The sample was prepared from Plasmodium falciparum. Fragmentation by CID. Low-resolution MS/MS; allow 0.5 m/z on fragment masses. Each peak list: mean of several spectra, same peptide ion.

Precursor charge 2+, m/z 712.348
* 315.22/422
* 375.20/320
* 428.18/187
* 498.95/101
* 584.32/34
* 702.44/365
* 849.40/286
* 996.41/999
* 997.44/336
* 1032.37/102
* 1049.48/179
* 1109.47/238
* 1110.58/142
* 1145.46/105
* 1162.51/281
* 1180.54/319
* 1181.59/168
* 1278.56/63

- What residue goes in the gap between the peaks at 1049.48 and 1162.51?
  The peaks are 113.03 apart, matching leucine or isoleucine (L/I) with residue mass 113.08.

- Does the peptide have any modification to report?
  Reportable modification: yes; oxidation on M6.

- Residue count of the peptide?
  Residue count: 12.

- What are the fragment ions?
  b3: 315.22
y3: 375.20
b4: 428.18
y8++: 498.95
y6: 702.44
y7: 849.40
y8: 996.41
y8 13C: 997.44
b9-NH3: 1032.37
b9: 1049.48
y9: 1109.47
y9 13C: 1110.58
b10-NH3: 1145.46
b10: 1162.51
y10: 1180.54
y10 13C: 1181.59

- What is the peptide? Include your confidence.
    NEALFM(+15.99)NNVIDK (confidence 0.99)

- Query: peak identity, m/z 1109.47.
  m/z: 1109.47 | Ion: y9 | Description: the last 9 residues (LFMNNVIDK), charge 1+

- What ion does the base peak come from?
  Ion y8 is the peak at m/z 996.41: the last 8 residues (FMNNVIDK), charge 1+.

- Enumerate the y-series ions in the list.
  y3, y6, y7, y8, y9 and y10.

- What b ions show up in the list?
  b3, b4, b9 and b10.